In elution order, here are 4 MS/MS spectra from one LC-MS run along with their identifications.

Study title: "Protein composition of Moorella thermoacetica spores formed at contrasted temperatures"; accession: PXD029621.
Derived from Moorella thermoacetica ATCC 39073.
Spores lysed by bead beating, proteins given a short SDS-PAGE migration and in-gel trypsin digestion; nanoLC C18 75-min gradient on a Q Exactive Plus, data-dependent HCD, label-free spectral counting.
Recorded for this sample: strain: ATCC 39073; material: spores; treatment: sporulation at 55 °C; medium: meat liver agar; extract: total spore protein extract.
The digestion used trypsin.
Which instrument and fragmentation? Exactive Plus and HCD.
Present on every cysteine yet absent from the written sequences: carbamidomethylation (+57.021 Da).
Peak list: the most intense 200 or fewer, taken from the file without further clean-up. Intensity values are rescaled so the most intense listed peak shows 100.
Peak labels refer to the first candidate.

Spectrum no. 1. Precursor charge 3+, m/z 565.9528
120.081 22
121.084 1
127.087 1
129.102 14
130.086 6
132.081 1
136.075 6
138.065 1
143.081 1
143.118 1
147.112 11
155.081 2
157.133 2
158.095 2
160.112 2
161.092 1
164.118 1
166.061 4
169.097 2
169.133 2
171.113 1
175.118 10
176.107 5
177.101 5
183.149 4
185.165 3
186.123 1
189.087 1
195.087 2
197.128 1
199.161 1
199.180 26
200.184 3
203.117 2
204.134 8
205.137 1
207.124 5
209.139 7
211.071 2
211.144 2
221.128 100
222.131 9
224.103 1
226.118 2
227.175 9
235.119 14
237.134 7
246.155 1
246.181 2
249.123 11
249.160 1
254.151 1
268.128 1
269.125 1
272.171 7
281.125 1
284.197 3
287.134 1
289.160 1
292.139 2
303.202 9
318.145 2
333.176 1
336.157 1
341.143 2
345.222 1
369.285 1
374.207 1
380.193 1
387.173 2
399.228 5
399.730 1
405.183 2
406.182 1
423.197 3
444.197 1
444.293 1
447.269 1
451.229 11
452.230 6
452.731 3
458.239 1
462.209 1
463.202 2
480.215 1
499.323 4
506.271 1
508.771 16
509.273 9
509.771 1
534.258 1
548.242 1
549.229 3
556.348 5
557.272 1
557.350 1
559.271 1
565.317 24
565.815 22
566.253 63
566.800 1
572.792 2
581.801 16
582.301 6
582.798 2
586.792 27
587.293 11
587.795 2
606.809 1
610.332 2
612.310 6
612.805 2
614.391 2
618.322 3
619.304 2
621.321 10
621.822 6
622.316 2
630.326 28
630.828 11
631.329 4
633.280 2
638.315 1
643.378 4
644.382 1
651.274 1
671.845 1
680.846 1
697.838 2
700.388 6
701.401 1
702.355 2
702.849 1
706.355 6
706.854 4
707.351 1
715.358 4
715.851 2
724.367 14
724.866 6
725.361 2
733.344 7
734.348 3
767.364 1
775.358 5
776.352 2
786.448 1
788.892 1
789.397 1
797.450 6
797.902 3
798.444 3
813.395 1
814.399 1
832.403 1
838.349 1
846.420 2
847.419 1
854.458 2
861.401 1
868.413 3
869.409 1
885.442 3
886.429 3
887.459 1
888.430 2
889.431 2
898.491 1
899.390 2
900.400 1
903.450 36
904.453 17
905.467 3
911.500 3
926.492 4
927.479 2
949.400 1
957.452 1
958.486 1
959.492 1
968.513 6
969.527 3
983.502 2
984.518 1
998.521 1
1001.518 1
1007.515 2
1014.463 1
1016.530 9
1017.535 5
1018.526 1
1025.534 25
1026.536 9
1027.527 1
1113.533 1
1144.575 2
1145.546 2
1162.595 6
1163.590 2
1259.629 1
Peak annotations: 147.112 = y1 +K | 246.181 = y2 +V | 303.202 = y3 +G | 499.323 = y5 +PV | 556.348 = y6 +G | 643.378 = y7 +S | 797.450 = y9 +PG | 399.228 = y9(2+) | 911.500 = y11 +GG | 968.513 = y12 +G | 1025.534 = y13 +G | 1162.595 = y14 +H | 581.801 = y14(2+) | 630.326 = y15(2+) +P | 680.846 = y16(2+) +T | 724.367 = y17(2+) +S | 797.902 = y18(2+) +F | 249.123 = b2 +TF | 336.157 = b3 +S | 534.258 = b5 +TP | 899.390 = b10 | 129.102 = y1-18 | 130.086 = y1-17 | 1007.515 = y13-18 | 1144.575 = y14-18 | 572.792 = y14-18(2+) | 621.321 = y15-18(2+) | 671.845 = y16-18(2+) | 715.358 = y17-18(2+) | 715.851 = y17-17(2+) | 788.892 = y18-18(2+) | 318.145 = b3-18 | 221.128 = a2 | 127.087 = int GP-28 | 155.081 = int GP | 161.092 = int ST-28 | 169.133 = int PV-28 | 189.087 = int ST | 195.087 = int HG | 197.128 = int PV | 207.124 = int PH-28 | 235.119 = int PH | 254.151 = int GPV | 269.125 = int GGGP | 292.139 = int PHG | 406.182 = int PHGGG | 423.197 = int STPH | 463.202 = int PHGGGG | 120.081 = F immonium | 121.084 = F immonium M+1 | 222.131 = a2 M+1 | 399.730 = y9(2+) M+1 | 557.350 = y6 M+1 | 582.301 = y14(2+) M+1 | 582.798 = y14(2+) M+2 | 621.822 = y15-18(2+) M+1 | 630.828 = y15(2+) M+1 | 631.329 = y15(2+) M+2 | 644.382 = y7 M+1 | 724.866 = y17(2+) M+1 | 725.361 = y17(2+) M+2 | 789.397 = y18-18(2+) M+1 | 900.400 = b10 M+1 | 1026.536 = y13 M+1 | 1163.590 = y14 M+1
Proposed sequence: TFSTPHGGGGPGSGPVGVK
Confidence in the match: high
Chemical formula: C74H114N22O24
Monoisotopic mass: 1694.8376 Da
From protein: Probable glycine dehydrogenase (decarboxylating) subunit 2 (gcvPB, Q2RH49)
Observed mass: 1694.837 Da

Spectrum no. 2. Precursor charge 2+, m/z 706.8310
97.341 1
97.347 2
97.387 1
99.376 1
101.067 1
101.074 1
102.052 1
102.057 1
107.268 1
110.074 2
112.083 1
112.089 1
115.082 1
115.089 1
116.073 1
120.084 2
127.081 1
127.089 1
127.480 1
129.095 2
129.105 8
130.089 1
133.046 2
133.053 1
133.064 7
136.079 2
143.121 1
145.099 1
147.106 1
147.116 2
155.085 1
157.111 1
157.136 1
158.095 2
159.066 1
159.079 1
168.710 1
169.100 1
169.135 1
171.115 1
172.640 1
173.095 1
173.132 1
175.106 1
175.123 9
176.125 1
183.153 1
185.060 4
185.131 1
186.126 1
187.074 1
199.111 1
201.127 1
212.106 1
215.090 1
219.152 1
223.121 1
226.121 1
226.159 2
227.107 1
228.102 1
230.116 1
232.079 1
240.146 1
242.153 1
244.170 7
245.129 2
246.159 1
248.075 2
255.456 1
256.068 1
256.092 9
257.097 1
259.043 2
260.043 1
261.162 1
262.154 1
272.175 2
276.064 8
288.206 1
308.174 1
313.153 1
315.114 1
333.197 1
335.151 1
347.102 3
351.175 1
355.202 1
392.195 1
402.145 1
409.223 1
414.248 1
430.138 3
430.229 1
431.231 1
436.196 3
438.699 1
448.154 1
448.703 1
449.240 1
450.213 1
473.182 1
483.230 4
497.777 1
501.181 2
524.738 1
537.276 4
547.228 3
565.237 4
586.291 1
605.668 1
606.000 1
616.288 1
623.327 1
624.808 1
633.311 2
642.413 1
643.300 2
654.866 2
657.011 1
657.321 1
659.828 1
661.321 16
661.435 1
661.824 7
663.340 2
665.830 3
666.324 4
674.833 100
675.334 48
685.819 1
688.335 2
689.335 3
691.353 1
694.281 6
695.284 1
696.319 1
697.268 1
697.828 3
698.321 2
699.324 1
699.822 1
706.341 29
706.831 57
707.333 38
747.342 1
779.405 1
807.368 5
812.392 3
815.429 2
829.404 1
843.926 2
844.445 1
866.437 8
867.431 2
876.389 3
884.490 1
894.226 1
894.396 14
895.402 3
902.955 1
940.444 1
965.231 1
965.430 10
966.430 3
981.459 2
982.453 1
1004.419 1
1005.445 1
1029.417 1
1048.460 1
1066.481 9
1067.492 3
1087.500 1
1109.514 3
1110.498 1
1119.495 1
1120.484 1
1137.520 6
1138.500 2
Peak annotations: 262.154 = y2 +SR | 409.223 = y3 +F | 537.276 = y4 +Q | 666.324 = y5 +E | 779.405 = y6 +L | 866.437 = y7 +S | 981.459 = y8 +D | 1109.514 = y9 +Q | 633.311 = y10(2+) +R | 547.228 = b4 | 747.342 = b6 +SL | 876.389 = b7 +E | 438.699 = b7(2+) | 158.095 = y1-17 | 245.129 = y2-17 | 392.195 = y3-17 | 624.808 = y10-17(2+) | 240.146 = b2-64 | 483.230 = b4-64 | 812.392 = b7-64 | 940.444 = b8-64 | 674.833 = precursor-64(2+) | 697.828 = precursor-18(2+) | 698.321 = precursor-17(2+) | 706.831 = precursor(2+) | 675.334 = precursor-64(2+) M+1 | 707.333 = precursor(2+) M+1
Proposed sequence: M[Oxidation]RQDSLEQFSR
Confidence in the match: fairly high
Chemical formula: C57H93N19O21S
Monoisotopic mass: 1411.6514 Da
Observed mass: 1411.647 Da

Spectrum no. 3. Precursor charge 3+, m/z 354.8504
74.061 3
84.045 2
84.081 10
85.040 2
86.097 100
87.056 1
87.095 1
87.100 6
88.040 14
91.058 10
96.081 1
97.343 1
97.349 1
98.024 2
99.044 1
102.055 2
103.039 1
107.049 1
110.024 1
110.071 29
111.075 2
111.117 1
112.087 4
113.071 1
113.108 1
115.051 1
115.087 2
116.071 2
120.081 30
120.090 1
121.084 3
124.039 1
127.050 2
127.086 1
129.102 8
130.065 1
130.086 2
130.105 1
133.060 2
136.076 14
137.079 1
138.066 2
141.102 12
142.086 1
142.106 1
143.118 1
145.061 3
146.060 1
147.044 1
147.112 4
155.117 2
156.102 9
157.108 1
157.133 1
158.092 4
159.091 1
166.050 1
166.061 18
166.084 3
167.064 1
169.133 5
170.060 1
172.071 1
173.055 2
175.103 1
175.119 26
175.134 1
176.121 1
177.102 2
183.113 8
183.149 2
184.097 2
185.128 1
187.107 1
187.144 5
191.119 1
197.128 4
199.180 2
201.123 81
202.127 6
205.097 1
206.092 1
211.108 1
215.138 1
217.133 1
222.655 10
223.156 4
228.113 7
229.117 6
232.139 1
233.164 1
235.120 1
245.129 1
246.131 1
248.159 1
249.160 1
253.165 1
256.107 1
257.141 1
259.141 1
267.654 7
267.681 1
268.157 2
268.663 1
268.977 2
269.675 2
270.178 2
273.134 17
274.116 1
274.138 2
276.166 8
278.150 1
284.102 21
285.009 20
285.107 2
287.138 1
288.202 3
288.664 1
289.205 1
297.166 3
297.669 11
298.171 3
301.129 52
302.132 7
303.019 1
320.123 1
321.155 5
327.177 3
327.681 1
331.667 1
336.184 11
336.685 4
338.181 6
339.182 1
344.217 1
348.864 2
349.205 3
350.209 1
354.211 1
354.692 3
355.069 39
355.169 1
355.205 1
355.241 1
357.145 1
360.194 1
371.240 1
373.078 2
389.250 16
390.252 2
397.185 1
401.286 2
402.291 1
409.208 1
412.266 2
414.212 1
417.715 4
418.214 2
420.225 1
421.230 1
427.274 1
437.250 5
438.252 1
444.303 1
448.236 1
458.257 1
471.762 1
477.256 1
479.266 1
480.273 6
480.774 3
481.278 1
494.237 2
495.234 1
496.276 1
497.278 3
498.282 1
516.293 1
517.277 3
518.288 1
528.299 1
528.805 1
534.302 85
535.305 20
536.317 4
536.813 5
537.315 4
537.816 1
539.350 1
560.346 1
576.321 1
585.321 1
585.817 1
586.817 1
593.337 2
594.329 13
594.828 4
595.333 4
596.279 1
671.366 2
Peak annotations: 175.119 = y1 +R | 338.181 = y2 +Y | 437.250 = y3 +V | 534.302 = y4 +P | 267.654 = y4(2+) | 671.366 = y5 +H | 336.184 = y5(2+) | 417.715 = y6(2+) +Y | 157.108 = y1-18 | 158.092 = y1-17 | 321.155 = y2-17 | 420.225 = y3-17 | 516.293 = y4-18 | 517.277 = y4-17 | 259.141 = y4-17(2+) | 211.108 = b2-18 | 88.040 = a1 | 201.123 = a2 | 169.133 = int PV-28 | 197.128 = int PV | 235.120 = int HP | 273.134 = int YH-28 | 301.129 = int YH | 360.194 = int PVY | 414.212 = int IYH | 86.097 = L/I immonium | 110.071 = H immonium | 112.087 = R-17 immonium | 136.076 = Y immonium | 87.100 = L/I immonium M+1 | 111.075 = H immonium M+1 | 137.079 = Y immonium M+1 | 176.121 = y1 M+1 | 202.127 = a2 M+1 | 268.157 = y4(2+) M+1 | 274.138 = int YH-28 M+1 | 302.132 = int YH M+1 | 336.685 = y5(2+) M+1 | 339.182 = y2 M+1 | 418.214 = y6(2+) M+1 | 438.252 = y3 M+1 | 535.305 = y4 M+1
Proposed sequence: DIYHPVYR
Confidence in the match: high
Chemical formula: C50H71N13O13
Monoisotopic mass: 1061.5294 Da
Observed mass: 1061.529 Da

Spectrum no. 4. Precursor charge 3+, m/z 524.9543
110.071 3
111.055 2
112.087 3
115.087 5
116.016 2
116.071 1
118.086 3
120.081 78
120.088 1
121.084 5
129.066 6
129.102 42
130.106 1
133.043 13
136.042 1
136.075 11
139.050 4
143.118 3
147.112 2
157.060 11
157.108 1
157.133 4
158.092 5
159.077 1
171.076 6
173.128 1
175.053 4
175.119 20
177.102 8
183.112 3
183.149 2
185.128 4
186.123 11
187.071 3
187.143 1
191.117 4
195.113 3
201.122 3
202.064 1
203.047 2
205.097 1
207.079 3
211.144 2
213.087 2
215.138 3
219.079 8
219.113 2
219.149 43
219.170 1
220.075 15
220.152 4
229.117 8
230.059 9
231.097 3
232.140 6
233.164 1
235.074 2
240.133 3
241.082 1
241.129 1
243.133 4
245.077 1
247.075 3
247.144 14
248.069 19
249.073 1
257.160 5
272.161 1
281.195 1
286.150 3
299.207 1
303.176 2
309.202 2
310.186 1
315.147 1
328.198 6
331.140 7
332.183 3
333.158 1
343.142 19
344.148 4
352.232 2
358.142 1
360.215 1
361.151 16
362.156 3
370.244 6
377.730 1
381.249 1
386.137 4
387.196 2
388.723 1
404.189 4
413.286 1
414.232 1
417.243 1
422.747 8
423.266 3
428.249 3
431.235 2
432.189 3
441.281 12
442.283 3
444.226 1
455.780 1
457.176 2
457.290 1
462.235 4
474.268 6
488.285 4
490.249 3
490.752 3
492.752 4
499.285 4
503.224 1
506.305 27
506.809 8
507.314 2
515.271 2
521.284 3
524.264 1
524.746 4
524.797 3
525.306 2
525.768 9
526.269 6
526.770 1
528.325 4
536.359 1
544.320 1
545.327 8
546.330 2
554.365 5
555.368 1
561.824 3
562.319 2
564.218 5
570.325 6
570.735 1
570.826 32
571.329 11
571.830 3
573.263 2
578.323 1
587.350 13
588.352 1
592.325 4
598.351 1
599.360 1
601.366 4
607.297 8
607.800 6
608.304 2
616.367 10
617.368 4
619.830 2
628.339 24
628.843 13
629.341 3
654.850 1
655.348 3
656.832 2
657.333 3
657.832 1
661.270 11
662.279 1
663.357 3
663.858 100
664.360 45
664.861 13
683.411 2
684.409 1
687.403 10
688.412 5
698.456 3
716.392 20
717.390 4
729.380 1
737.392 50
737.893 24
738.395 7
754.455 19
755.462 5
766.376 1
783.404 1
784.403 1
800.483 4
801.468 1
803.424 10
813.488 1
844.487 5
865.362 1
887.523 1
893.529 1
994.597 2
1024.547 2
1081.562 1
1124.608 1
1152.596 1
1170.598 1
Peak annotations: 175.119 = y1 +R | 303.176 = y3 +GA | 431.235 = y4 +Q | 544.320 = y5 +L | 754.455 = y7 +PL | 377.730 = y7(2+) | 455.780 = y8(2+) +R | 506.305 = y9(2+) +T | 570.826 = y10(2+) +E | 628.339 = y11(2+) +D | 663.858 = y12(2+) +A | 737.392 = y13(2+) +F | 247.144 = b2 +VF | 515.271 = b9(2+) | 157.108 = y1-18 | 158.092 = y1-17 | 286.150 = y3-17 | 893.529 = y8-17 | 561.824 = y10-18(2+) | 619.830 = y11-17(2+) | 654.850 = y12-18(2+) | 1124.608 = b10-18 | 655.348 = b12-18(2+) | 219.149 = a2 | 129.066 = int GA | 159.077 = int AD-28 | 183.149 = int PL-28 | 187.071 = int AD | 191.117 = int FA-28 | 211.144 = int PL | 213.087 = int ET-18 | 219.113 = int FA | 231.097 = int ET | 245.077 = int DE | 387.196 = int ETR | 112.087 = R-17 immonium | 120.081 = F immonium | 121.084 = F immonium M+1 | 220.152 = a2 M+1 | 506.809 = y9(2+) M+1 | 507.314 = y9(2+) M+2 | 571.329 = y10(2+) M+1 | 571.830 = y10(2+) M+2 | 628.843 = y11(2+) M+1 | 629.341 = y11(2+) M+2 | 664.360 = y12(2+) M+1 | 664.861 = y12(2+) M+2 | 737.893 = y13(2+) M+1 | 738.395 = y13(2+) M+2 | 755.462 = y7 M+1
Proposed sequence: VFADETRPLLQGAR
Confidence in the match: high
Chemical formula: C69H113N21O21
Monoisotopic mass: 1571.8420 Da
Observed mass: 1571.841 Da
Probably co-isolated: EQKPIIGFPCGGDR [z=3] - 404.189 = y4 | 564.218 = y5 | 661.270 = y6 | 865.362 = y8 | 1170.598 = b10